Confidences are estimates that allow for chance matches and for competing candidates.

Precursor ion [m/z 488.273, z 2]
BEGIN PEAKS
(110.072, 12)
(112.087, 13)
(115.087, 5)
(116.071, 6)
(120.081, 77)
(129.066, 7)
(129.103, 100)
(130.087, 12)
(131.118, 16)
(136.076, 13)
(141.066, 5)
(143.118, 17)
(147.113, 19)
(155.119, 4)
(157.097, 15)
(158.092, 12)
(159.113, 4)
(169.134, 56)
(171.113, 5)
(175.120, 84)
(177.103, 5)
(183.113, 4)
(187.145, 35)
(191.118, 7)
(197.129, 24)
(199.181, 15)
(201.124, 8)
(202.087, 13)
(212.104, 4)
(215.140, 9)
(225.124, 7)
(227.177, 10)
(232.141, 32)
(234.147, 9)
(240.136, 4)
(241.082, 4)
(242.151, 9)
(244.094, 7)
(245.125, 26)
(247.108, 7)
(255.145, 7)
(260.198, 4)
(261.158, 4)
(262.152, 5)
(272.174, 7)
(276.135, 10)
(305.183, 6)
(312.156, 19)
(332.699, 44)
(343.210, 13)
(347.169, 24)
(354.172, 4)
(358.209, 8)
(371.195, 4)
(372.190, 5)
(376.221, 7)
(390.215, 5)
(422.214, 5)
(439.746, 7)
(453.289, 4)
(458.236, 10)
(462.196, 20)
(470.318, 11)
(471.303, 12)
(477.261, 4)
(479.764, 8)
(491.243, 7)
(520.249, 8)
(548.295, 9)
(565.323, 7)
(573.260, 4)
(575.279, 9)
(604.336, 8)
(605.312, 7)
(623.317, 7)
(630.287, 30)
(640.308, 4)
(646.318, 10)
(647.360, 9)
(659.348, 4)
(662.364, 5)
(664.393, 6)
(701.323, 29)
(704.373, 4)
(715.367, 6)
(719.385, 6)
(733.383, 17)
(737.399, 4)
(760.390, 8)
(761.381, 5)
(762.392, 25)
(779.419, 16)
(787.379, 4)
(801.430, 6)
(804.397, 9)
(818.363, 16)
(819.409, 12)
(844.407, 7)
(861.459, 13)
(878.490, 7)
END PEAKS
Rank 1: PVDVAYRR
Estimated probability: 95%
Competing matches: none
Chemical formula: C43H70N14O12
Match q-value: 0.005
Residues the ladder does not order: A5-R7
Fragment matches: 112.087 is immonium R-NH3 | 136.076 is immonium Y | 158.092 is y1-NH3 | 169.134 is a2 | 175.120 is y1 | 197.129 is b2 | 312.156 is b3 | 332.699 is y5(2+) | 390.215 is y6(2+) | 439.746 is y7(2+) | 477.261 is y3-NH3 | 479.764 is precursor-NH3(2+) | 548.295 is y4-NH3 | 565.323 is y4 | 647.360 is y5-NH3 | 664.393 is y5 | 762.392 is y6-NH3 | 779.419 is y6 | 801.430 is b7 | 861.459 is y7-NH3 | 878.490 is y7

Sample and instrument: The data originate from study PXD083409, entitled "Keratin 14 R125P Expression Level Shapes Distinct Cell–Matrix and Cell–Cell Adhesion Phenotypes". Origin (species): Homo sapiens. Experimental condition: material: integrin adhesion complexes from keratinocytes; time: 72 h culture; extract: DTBP-crosslinked integrin adhesion complex isolation, in-gel trypsin digestion. The peptides come from proteins digested with trypsin. Spectra from Q Exactive HF.